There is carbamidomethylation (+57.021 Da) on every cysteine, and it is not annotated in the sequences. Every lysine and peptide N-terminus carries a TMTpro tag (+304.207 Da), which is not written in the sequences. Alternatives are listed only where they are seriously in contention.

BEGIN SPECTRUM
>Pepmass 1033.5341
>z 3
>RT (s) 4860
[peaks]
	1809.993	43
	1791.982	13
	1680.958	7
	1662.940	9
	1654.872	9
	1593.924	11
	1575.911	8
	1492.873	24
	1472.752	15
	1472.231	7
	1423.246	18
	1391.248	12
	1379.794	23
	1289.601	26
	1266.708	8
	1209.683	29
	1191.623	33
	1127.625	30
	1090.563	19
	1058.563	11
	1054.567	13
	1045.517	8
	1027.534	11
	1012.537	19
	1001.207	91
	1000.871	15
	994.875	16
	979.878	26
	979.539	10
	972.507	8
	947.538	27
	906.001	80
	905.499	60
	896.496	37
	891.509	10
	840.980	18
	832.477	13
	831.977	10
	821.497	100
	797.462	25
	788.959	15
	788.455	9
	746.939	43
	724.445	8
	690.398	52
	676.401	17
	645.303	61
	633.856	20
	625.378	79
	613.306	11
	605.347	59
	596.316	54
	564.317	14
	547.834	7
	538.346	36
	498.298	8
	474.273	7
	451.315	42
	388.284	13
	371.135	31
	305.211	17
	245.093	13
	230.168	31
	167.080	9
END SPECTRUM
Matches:
- EKEVDGLLTSEPM(+15.99)GS(+79.97)PVSSK (confidence 99%)
Molecular formula: C112[13C]21H224N25[15N]6O47PS | Error: -8.7 ppm | Bond coverage: 15 of 19 | Protein match: Ataxin-2-like protein (ATXN2L, Q8WWM7) | Location: 580-599 | Organism: Homo sapiens | Observed mass: 3097.580 Da | Order taken from the database: E1-E3, P12-M13, G14-S15
Peak annotations:
mz,ion
245.093,PM(+15.99) internal
305.211,whole tag
451.315,y(1)
474.273,y(7)-H3PO4++
498.298,b(3)++
538.346,y(2)
547.834,b(4)++
596.316,y(9)-H3PO4++
605.347,b(5)++
613.306,y(9)-CH4SO++
625.378,y(3)
633.856,b(6)++
645.303,y(9)++
690.398,b(7)++
724.445,y(4)
746.939,b(8)++
788.455,b(9)-H2O++
788.959,b(9)-H2O++ M+1
797.462,b(9)++
821.497,y(5)
831.977,b(10)-H2O++
832.477,b(10)-H2O++ M+1
840.980,b(10)++
896.496,b(11)-H2O++
905.499,b(11)++
906.001,b(11)++ M+1
947.538,y(7)-H3PO4
1000.871,prec-H3PO4+++
1027.534,b(13)++
1045.517,y(7)
1090.563,b(15)-H3PO4++
1191.623,y(9)-H3PO4
1209.683,b(5)
1266.708,b(6)
1289.601,y(9)
1379.794,b(7)
1492.873,b(8)
1575.911,b(9)-H2O
1593.924,b(9)
1662.940,b(10)-H2O
1680.958,b(10)
1791.982,b(11)-H2O
1809.993,b(11)

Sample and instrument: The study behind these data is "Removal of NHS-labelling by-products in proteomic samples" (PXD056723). The study's record names Homo sapiens and Bos taurus. Conditions of this sample: strain: Expi293; material: cell line tryptic peptides; treatment: pooled quench conditions; extract: phosphopeptide enriched (Zr IMAC); pooled channels: Tris, hydroxylamine, methylamine quench. Digested with trypsin. Setup: Orbitrap Ascend, HCD.